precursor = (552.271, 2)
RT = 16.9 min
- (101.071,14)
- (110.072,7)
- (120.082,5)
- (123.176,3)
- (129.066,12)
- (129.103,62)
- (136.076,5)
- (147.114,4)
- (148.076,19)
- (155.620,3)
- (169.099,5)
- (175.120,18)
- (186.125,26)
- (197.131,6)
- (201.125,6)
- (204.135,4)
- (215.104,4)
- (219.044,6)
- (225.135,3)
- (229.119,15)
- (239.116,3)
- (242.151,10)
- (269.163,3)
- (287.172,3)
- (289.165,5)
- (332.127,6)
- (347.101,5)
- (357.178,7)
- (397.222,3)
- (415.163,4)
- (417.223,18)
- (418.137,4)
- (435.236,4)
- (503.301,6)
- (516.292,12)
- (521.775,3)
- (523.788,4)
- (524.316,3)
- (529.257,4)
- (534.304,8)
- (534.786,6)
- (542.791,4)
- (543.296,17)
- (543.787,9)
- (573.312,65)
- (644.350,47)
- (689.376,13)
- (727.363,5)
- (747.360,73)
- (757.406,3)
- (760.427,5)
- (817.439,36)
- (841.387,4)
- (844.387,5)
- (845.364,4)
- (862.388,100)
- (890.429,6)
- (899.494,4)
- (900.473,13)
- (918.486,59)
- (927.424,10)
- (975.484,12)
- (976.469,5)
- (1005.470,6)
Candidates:
1. GALDCAGVQNR [0.99]
Chemical formula: C43H74N16O16S; Calculated mass: 1102.5189 Da; Share of listed intensity explained: 50%; Backbone bonds with an ion: 9 of 10; Protein: Small ribosomal subunit protein uS12 (rpsL, A0A1M6LZD3); Location: 100-110; Measured neutral mass: 1102.527 Da; Residues whose order the peaks leave open: G1-A2
Fragment annotation:
175.120,y(1)
289.165,y(2)
417.223,y(3)
516.292,y(4)
573.312,y(5)
644.350,y(6)
747.360,y(7)
862.388,y(8)
129.066,b(2)
242.151,b(3)
357.178,b(4)
845.364,y(8)-17
101.071,a(2)
201.125,internal LD-28
219.044,internal DC
229.119,internal LD
332.127,internal LDC
347.101,internal DCAG

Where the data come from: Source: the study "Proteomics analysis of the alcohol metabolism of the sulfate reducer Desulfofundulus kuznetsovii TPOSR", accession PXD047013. Species of origin: Desulfofundulus sp. TPOSR. Conditions of this sample: strain: TPOSR (DSM 110707); genome: GCF_011393055.1; material: cells; treatment: lactate (20 mM) as electron donor; time: mid-exponential phase. Digestion was done with trypsin. Instrument and fragmentation method: Orbitrap Exploris 480, HCD.